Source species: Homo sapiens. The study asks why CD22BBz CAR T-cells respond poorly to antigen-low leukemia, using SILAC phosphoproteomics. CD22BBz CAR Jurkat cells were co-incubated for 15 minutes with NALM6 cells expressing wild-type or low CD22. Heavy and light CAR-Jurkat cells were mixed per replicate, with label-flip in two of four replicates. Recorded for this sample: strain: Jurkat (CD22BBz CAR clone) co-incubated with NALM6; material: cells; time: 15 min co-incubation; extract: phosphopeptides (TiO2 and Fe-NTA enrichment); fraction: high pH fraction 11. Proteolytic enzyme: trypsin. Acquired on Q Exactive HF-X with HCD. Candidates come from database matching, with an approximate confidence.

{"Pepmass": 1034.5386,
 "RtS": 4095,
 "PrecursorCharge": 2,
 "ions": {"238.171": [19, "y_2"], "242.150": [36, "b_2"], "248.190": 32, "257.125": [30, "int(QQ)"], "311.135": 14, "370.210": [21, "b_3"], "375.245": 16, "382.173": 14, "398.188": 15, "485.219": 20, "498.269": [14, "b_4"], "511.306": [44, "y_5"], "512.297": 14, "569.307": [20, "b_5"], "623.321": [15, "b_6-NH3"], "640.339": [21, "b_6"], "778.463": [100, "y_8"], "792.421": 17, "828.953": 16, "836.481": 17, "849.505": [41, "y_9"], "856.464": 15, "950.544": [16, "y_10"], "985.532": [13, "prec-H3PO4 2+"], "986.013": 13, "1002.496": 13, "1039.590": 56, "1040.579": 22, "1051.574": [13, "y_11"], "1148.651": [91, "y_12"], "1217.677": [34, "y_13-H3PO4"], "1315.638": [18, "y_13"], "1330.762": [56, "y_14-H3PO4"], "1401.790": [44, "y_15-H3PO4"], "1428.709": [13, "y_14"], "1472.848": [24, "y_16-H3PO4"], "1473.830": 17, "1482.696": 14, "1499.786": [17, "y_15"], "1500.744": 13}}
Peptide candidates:
  LQQQAALS(ph)PTTAPAVSSVSK(+4), 0.99
Share of listed intensity explained: 68%; Bond coverage: 13 of 19; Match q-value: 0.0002; Source protein: Transcriptional repressor p66-beta (GATAD2B, Q8WXI9); Location: 479-498; Order not shown by the fragments: L1-Q2, P13-V15, S16-V18, S19-K20